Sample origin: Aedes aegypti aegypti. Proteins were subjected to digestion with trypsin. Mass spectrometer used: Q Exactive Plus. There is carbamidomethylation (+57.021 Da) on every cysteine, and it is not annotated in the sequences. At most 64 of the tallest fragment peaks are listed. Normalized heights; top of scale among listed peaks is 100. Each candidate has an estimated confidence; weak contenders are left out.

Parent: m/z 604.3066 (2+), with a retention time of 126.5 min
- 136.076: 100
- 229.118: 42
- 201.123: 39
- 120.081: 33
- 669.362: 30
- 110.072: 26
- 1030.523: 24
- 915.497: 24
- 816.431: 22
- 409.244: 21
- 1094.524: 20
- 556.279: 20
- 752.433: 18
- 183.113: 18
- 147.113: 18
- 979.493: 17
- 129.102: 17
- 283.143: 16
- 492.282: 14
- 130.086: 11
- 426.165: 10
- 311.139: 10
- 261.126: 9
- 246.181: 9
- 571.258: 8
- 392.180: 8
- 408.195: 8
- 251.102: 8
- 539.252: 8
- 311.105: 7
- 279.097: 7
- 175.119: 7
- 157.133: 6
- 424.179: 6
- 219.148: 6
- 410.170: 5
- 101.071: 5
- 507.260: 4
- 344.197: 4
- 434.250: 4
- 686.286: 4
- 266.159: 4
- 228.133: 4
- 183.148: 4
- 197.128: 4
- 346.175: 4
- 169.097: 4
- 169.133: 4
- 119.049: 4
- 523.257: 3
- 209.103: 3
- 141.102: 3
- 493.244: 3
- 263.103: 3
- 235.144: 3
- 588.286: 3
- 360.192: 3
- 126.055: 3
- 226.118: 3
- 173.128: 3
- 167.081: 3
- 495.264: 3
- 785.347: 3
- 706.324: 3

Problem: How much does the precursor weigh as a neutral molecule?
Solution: 1206.599 Da; that is (m/z − 1.00728) times 2.

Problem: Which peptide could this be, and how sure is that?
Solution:
1. IDYFLM[Oxidation]YVK (99%)

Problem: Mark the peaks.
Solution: 120.081 [Imm-F] | 129.102 [y1-H2O+] | 130.086 [y1-NH3+] | 136.076 [Imm-Y] | 147.113 [y1+] | 201.123 [a2+] | 229.118 [b2+] | 246.181 [y2+] | 251.102 [DY-CO internal] | 261.126 [LM[Oxidation] internal] | 279.097 [DY internal] | 283.143 [YF-CO internal] | 311.105 [M[Oxidation]Y internal] | 311.139 [YF internal] | 392.180 [b3+] | 408.195 [FLM[Oxidation] internal] | 409.244 [y3+] | 426.165 [DYF internal] | 492.282 [y4-CH4SO+] | 523.257 [LM[Oxidation]YV internal] | 539.252 [b4+] | 556.279 [y4+] | 571.258 [YFLM[Oxidation] internal] | 669.362 [y5+] | 752.433 [y6-CH4SO+] | 816.431 [y6+] | 915.497 [y7-CH4SO+] | 979.493 [y7+] | 1030.523 [y8-CH4SO+] | 1094.524 [y8+]